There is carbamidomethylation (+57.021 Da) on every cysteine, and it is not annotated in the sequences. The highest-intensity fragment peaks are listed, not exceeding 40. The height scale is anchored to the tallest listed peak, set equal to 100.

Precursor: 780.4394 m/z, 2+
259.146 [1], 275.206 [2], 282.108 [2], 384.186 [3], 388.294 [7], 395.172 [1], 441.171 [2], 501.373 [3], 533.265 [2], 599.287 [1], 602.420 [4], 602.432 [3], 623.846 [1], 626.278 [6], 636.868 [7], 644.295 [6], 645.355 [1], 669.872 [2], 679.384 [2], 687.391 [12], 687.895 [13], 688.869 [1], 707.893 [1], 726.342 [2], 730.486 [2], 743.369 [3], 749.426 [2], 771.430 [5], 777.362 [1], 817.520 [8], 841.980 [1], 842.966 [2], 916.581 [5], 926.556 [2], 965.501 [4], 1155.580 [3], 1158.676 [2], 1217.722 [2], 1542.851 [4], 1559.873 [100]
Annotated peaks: prec 1559.87; y13²⁺ M+1 687.90; y13²⁺ 687.39; y7 817.52; y3 388.29; y12²⁺ 636.87; b7-H2O 626.28; b7 644.30; y8 916.58; prec-H2O²⁺ 771.43; y5 602.42; b8 743.37; b5-H2O 384.19; y4 501.37; b12-NH3 1155.58; y2 275.21; y6 730.49; b8-NH3 726.34; y10 1158.68
Rank 1: SVTGGNQVSQTILKK
Assignment confidence: very strong, 99%
Not ruled out: -
Modified residues: none; Elemental formula: C66H118N20O23; Intensity explained: 83%; Bond coverage: 10 of 14; Source protein: Zinc ribbon domain protein (CCNA_02211, A0A0H3CA43); Protein positions: 234-248; Species: Caulobacter vibrioides; Observed mass: 1558.864 Da

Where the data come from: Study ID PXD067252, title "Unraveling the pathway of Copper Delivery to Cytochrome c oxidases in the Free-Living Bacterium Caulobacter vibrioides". The sample under study is from Caulobacter vibrioides NA1000. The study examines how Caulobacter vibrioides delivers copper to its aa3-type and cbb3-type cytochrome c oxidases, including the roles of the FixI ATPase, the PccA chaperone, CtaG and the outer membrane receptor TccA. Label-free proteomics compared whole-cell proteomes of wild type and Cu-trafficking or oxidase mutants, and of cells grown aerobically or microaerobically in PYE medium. Proteolysis: trypsin. Measured on timsTOF Pro.